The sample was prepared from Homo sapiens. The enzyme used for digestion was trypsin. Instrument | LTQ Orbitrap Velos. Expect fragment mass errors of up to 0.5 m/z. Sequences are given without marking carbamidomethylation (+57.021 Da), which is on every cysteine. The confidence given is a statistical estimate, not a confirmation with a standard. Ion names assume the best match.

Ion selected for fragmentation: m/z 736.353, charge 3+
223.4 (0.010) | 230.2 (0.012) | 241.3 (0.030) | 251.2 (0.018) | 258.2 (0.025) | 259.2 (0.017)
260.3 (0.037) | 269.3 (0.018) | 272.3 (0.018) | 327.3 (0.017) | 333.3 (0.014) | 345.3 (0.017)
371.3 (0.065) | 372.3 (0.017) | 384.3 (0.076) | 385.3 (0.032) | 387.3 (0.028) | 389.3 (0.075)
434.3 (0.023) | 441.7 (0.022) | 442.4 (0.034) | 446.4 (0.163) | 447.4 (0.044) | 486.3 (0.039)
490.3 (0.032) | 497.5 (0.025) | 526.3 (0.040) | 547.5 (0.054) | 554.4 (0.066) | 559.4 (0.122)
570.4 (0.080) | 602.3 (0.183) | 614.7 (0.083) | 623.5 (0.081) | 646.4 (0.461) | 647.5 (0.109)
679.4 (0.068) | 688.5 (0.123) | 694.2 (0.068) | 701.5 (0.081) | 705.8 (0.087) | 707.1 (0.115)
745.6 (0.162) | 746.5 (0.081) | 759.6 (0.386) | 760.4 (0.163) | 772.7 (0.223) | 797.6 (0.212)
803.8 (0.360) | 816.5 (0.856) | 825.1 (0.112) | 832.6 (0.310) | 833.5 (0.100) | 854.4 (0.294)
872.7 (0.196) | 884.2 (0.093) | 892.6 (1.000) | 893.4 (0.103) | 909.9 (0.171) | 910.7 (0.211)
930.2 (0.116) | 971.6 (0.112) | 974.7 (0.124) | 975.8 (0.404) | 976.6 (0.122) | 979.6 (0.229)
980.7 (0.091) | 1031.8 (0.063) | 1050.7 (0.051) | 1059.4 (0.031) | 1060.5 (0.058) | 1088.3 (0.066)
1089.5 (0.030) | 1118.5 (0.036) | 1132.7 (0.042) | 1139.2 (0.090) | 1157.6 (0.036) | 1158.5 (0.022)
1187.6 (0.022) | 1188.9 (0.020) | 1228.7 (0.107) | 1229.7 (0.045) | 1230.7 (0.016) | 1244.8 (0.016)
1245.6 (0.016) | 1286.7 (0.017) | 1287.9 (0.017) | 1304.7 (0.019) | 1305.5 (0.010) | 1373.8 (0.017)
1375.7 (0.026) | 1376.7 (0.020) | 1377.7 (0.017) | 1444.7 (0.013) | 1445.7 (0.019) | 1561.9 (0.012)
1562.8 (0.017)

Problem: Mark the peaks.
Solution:
* 260.3 = y(2)
* 389.3 = y(3)
* 446.4 = y(4)
* 559.4 = y(5)
* 646.4 = y(6)
* 745.6 = y(7)
* 832.6 = y(8)
* 979.6 = y(9)
* 490.3 = y(9)++
* 1050.7 = y(10)
* 803.8 = y(15)++
* 975.8 = y(18)++
* 258.2 = b(3)
* 602.3 = b(6)
* 971.6 = b(10)
* 486.3 = b(10)++
* 1157.6 = b(11)
* 1228.7 = b(12)
* 614.7 = b(12)++
* 1375.7 = b(13)
* 688.5 = b(13)++
* 825.1 = b(16)++
* 909.9 = b(18)++
* 974.7 = b(19)++
* 371.3 = y(3)-H2O
* 570.4 = b(11)-H2O++
* 679.4 = b(13)-H2O++
* 872.7 = b(17)-H2O++
* 372.3 = y(3)-H2O 13C
* 447.4 = y(4) 13C
* 647.5 = y(6) 13C
* 746.5 = y(7) 13C
* 833.5 = y(8) 13C
* 980.7 = y(9) 13C
* 1158.5 = b(11) 13C
* 1229.7 = b(12) 13C
* 1376.7 = b(13) 13C

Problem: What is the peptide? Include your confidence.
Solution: GAEPSCPQGSWAFSVSLGELK 99%

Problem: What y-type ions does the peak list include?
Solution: y2, y3, y4, y5, y6, y7, y8, y9, y10, y15 and y18.

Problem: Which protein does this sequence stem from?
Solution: TBC1 domain family member 17 (TBC1D17, Q9HA65), residues 107 to 127.

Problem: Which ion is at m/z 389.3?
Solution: The signal at m/z 389.3 corresponds to y(3), namely the last 3 residues (ELK), charge 1+.

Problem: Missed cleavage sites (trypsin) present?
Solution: Count: 0.